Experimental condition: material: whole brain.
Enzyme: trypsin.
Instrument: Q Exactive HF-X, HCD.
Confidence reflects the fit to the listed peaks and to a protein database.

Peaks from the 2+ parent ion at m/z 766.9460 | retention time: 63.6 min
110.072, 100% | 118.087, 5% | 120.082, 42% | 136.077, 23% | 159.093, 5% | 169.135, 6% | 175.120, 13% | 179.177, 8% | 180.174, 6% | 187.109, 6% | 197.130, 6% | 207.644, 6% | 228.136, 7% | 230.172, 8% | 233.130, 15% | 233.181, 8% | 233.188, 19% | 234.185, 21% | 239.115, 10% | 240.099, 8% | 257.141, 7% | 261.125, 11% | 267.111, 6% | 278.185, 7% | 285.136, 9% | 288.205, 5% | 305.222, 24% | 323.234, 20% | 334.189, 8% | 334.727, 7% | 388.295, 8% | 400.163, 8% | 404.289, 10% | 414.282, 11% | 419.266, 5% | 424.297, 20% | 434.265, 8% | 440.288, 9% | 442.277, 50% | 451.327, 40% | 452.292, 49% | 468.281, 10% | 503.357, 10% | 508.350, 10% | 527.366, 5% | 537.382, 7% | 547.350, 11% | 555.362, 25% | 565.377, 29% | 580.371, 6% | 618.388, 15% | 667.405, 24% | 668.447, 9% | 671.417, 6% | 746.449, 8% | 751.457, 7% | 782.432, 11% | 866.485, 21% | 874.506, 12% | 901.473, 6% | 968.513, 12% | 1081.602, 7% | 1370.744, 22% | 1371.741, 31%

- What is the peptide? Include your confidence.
  * (+304.21)-FIWN(+0.98)SEK(+304.21) (confident)

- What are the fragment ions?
  120.082 is imm(F), 159.093 is imm(W), 424.297 is a1, 451.327 is y1, 452.292 is b1, 537.382 is a2, 565.377 is b2, 580.371 is y2, 667.405 is y3, 751.457 is b3, 782.432 is y4, 866.485 is b4, 968.513 is y5, 1081.602 is y6

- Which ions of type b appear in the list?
  b1, b2, b3 and b4.

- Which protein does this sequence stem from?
  Sodium/potassium-transporting ATPase subunit beta-1 (Atp1b1, P14094), residues 15 to 21.

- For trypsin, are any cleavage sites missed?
  None present.

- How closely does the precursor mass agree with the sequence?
  The calculated m/z comes out at 766.9339, for an error of +15.8 ppm.